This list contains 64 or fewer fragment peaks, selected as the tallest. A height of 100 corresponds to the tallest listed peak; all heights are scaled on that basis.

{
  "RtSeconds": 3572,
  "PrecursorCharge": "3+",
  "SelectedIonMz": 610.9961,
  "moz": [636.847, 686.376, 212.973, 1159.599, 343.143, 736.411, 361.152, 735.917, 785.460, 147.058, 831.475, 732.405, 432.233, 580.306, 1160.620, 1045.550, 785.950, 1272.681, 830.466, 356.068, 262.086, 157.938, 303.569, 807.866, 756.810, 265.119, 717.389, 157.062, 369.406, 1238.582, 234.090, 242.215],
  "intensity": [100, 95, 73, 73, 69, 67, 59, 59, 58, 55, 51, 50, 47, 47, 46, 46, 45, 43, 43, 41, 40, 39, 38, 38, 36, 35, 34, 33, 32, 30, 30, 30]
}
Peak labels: 717.389 [y6+]; 830.466 [y7+ +L]; 1045.550 [y9+ +SQ]; 1159.599 [y10+ +N]; 580.306 [y10++]; 1272.681 [y11+ +I]; 636.847 [y11++]; 686.376 [y12++ +V]; 785.460 [y14++ +VV]; 262.086 [b2+ +C[Propionamide]S]; 361.152 [b3+ +V]; 735.917 [b13++]; 343.143 [b3-H2O+]; 147.058 [a1+]; 234.090 [a2+]
Call: C[Propionamide]SVVVINSQLDKLEGR (0.99)
Calculated monoisotopic mass: 1829.9669 Da | Error: -0.3 ppm | Intensity explained: 54% | Bond coverage: 9 of 15 | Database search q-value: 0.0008 | Protein: Acyl-coenzyme A thioesterase THEM4 (THEM4, A1A4L1) | Location: 188-203 | Species: Bos taurus | Observed mass: 1829.966 Da | Specificity: one end was not made by the enzyme

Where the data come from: Taxonomy: Bos taurus. Experimental condition: strain: German Holstein; material: kidney cortex and medulla; medium: total mixed ration, 15% crude protein. Digestion protease: trypsin. The instrument in this experiment was Q Exactive HF.